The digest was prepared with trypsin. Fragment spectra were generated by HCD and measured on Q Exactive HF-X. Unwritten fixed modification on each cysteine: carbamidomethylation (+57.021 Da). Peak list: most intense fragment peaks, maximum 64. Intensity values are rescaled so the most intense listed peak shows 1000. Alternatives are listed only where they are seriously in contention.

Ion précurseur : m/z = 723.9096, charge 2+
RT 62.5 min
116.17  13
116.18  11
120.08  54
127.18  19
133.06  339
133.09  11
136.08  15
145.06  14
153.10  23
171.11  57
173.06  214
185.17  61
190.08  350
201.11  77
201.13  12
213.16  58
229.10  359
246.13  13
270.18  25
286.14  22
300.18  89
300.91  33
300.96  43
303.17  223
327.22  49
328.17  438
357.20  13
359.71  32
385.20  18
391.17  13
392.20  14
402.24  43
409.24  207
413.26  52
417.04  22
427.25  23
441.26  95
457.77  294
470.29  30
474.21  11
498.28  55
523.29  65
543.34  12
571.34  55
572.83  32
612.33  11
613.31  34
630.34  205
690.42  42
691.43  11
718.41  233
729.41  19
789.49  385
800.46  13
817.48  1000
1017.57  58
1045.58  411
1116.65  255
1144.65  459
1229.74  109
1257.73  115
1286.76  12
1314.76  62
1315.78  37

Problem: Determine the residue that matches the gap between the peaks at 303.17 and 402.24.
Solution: A difference of 99.07 is observed; it matches valine (V), residue mass 99.07.

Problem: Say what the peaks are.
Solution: 133.06 -> y1 +N, 190.08 -> y2 +G, 303.17 -> y3 +I, 402.24 -> y4 +V, 630.34 -> y6 +PM, 729.41 -> y7 +V, 327.22 -> b3 +RVA, 571.34 -> b5 +PF, 718.41 -> b6 +F, 359.71 -> b6++, 817.48 -> b7 +V, 409.24 -> b7++, 457.77 -> b8++ +P, 1045.58 -> b9 +M, 523.29 -> b9++, 1144.65 -> b10 +V, 572.83 -> b10++, 1257.73 -> b11 +I, 1314.76 -> b12 +G, 173.06 -> y2-NH3, 286.14 -> y3-NH3, 613.31 -> y6-NH3, 800.46 -> b7-NH3, 543.34 -> a5, 690.42 -> a6, 789.49 -> a7, 1116.65 -> a10, 1229.74 -> a11, 1286.76 -> a12, 171.11 -> int(VA), 185.17 -> int(VI-CO), 201.11 -> int(PM-CO), 213.16 -> int(VI), 229.10 -> int(PM), 270.18 -> int(VIG), 328.17 -> int(VPM), 392.20 -> int(PFF), 427.25 -> int(VPMV), 441.26 -> int(PMVI), 498.28 -> int(PMVIG), 120.08 -> imm F

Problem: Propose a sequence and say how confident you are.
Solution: RVAPFFVPMVIGN [0.99]

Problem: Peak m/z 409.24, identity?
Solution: m/z 409.24 corresponds to b7++, i.e. the first 7 residues (RVAPFFV), charge 2+.

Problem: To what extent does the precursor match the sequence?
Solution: The error is +13.3 ppm, given a calculated m/z of 723.8999.

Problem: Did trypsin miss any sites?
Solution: 1, after R1.

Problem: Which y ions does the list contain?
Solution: y1, y2, y3, y4, y6 and y7.